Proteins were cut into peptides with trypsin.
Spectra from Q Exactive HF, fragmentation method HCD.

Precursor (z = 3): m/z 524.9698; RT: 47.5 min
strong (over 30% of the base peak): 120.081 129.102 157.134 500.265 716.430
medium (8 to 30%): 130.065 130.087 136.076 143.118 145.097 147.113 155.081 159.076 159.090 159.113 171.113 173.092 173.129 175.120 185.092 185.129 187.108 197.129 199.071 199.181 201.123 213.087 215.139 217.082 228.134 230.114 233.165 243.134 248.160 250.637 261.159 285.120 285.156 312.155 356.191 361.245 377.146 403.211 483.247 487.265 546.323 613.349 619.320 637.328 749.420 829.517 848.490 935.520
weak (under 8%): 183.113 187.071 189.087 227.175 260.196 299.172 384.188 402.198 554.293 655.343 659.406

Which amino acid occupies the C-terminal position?
K (lysine).

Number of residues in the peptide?
It contains 17 residues.

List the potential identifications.
ATTGAVATALGLNALTK
Estimated confidence: confident

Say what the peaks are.
129.10: y1-H2O; 130.09: y1-NH3; 145.10: a2; 147.11: y1; 155.08: b2-H2O; 173.09: b2; 228.13: int(GAV); 230.11: int(TGA); 248.16: y2; 285.16: int(GLN); 299.17: int(LNA); 356.19: int(GLNA); 361.25: y3; 384.19: b5-H2O; 402.20: b5; 546.32: y5; 554.29: b7-H2O; 655.34: b8-H2O; 659.41: y6; 716.43: y7; 829.52: y8

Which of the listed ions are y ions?
y1, y2, y3, y5, y6, y7 and y8.

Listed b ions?
b2 and b5.